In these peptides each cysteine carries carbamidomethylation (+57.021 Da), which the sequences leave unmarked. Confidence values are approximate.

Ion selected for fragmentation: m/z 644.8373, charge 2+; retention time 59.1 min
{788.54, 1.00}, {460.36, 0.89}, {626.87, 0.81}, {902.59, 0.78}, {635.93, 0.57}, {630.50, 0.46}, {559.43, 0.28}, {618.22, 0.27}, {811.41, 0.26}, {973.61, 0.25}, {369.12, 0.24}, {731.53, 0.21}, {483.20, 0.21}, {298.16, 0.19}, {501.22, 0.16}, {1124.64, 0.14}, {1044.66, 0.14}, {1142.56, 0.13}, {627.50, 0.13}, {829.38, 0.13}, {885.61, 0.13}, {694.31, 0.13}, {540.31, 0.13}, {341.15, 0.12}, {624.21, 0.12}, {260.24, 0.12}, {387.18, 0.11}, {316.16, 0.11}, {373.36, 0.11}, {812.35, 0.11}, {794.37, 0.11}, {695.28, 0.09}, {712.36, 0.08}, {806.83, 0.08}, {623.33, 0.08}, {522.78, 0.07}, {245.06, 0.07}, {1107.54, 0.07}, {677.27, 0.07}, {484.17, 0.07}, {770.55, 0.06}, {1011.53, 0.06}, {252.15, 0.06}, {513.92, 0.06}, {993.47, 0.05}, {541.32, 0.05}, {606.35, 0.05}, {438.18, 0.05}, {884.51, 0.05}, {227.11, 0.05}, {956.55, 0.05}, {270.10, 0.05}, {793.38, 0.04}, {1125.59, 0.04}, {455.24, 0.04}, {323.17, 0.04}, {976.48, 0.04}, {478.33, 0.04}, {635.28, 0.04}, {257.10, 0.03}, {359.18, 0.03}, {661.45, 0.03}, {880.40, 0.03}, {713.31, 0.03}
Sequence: EDAANGTAVSLIK
Confidence: near certain, 99%
Modifications: none
Error: -5.4 ppm
Explained intensity: 71%
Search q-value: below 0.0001
Protein: Uncharacterized protein (AB1Y20_017495, A0AB34JNG4)
Location: 10-22
Organism: Prymnesium parvum
Measured neutral mass: 1287.660 Da
What each peak is: b2-18 (227.11) | b2 (245.06) | y2 (260.24) | b3-18 (298.16) | b3 (316.16) | a4 (359.18) | b4-18 (369.12) | y3 (373.36) | b4 (387.18) | y4 (460.36) | b5-18 (483.20) | b5 (501.22) | y11^2 (522.78) | b6-18 (540.31) | y5 (559.43) | y6 (630.50) | precursor-18^2 (635.93) | b8-18 (712.36) | y7 (731.53) | y8-18 (770.55) | y8 (788.54) | b9-18 (811.41) | b9 (829.38) | y9-18 (884.51) | y9-17 (885.61) | y9 (902.59) | y10-17 (956.55) | y10 (973.61) | b11-18 (1011.53) | y11 (1044.66) | b12-18 (1124.64) | b12 (1142.56)

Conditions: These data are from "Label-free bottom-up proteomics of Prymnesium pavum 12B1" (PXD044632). In terms of species, the sample is from Prymnesium parvum. Experimental condition: strain: 12B1; material: lyophilized cell pellet; extract: tryptic peptides (urea/SDS lysate). The digesting enzyme was trypsin. Run on Orbitrap Fusion, fragmented with CID. Fragment masses are of low resolution, good to about 0.5 m/z.